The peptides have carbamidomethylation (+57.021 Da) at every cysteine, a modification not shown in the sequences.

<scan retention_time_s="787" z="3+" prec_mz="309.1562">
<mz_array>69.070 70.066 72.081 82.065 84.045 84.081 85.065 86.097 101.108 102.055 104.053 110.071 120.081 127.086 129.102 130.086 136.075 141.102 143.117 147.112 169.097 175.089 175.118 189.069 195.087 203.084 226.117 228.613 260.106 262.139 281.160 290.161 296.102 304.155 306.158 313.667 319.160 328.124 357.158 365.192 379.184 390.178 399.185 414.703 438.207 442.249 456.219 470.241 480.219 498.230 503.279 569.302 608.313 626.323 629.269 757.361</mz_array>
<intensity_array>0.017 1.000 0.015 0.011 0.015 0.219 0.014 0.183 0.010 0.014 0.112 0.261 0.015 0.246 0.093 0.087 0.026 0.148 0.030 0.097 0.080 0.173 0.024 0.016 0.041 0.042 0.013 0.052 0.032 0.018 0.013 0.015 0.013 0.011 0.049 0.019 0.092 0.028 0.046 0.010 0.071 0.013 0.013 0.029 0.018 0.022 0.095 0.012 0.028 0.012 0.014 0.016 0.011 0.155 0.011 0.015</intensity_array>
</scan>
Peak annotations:
y1+	147.11
y2+	262.14
y3+	319.16
y4+	456.22
y4++	228.61
y5+	569.30
y6+	626.32
y6++	313.67
y7+	757.36
y7++	379.18
y8++	414.70
b2+	169.10
b4+	357.16
b5+	470.24
b6++	304.16
b8++	390.18
y1-H2O+	129.10
y1-NH3+	130.09
y4-H2O+	438.21
y6-H2O+	608.31
a2+	141.10
a5+	442.25
int. AM-CO	175.09
int. MG	189.07
int. HG	195.09
int. AM	203.08
int. AMG	260.11
int. GIHG	365.19
imm(P)	70.07
imm(K-NH3)	84.08
imm(L/I)	86.10
imm(K)	101.11
imm(M)	104.05
imm(H)	110.07
Suggested sequence: PAMGIHGDK
Probability: 0.99
Modifications: none
Molecular formula: C39H64N12O12S
Theoretical neutral mass: 924.4487 Da
Error: -2.1 ppm
Source protein: Probable ATP-dependent RNA helicase DDX5 (DDX5, P17844)
Location: 367-375
Taxon: Homo sapiens
Measured neutral mass: 924.447 Da
Order taken from the database: none

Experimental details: The sample analysed here came from Homo sapiens. Fragmentation technique: HCD.